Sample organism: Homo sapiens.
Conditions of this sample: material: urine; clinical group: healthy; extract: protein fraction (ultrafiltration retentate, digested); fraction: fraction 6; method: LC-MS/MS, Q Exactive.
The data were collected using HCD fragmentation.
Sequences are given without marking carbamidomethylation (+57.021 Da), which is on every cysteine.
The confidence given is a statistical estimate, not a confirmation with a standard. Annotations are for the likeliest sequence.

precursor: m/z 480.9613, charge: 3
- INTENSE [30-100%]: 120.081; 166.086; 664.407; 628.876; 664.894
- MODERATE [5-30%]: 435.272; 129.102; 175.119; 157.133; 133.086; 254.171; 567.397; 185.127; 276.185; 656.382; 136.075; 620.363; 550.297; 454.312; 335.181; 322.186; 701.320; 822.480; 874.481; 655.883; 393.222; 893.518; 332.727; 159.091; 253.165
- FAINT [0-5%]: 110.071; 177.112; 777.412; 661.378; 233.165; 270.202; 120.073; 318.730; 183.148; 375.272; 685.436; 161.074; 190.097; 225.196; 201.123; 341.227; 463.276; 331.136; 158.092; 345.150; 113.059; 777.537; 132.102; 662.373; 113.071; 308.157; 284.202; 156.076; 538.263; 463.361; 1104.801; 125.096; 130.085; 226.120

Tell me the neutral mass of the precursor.
Computed: 1439.862 Da. Method: (m/z − 1.00728) × 3.

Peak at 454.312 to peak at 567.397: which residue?
With a residue mass of 113.084, leucine or isoleucine (L/I) matches the gap of 113.085.

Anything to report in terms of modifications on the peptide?
No, there is none to report.

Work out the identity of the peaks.
120.081	imm(F)
157.133	a2
158.092	y1-NH3
175.119	y1
185.127	b2
284.202	b5^2+
322.186	y2
332.727	b6^2+
341.227	int AIR
435.272	y3
454.312	b4
550.297	y4
567.397	b5
620.363	y10-NH3^2+
628.876	y10^2+
655.883	y11-NH3^2+
656.382	y11-NH3^2+ iso1
777.412	y6
777.537	b7
874.481	y7

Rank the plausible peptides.
LAIRIPLNDLFR
Estimated confidence: near certain, 99%

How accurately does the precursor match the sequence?
Taking 480.9610 as the calculated m/z, the error equals +0.6 ppm.

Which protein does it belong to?
Lysosome-associated membrane glycoprotein 2 (LAMP2, P13473), residues 141 to 152.

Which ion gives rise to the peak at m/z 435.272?
m/z 435.272, ion y3, the last 3 residues (LFR), charge 1+.

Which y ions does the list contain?
y1, y2, y3, y4, y6, y7 and y10.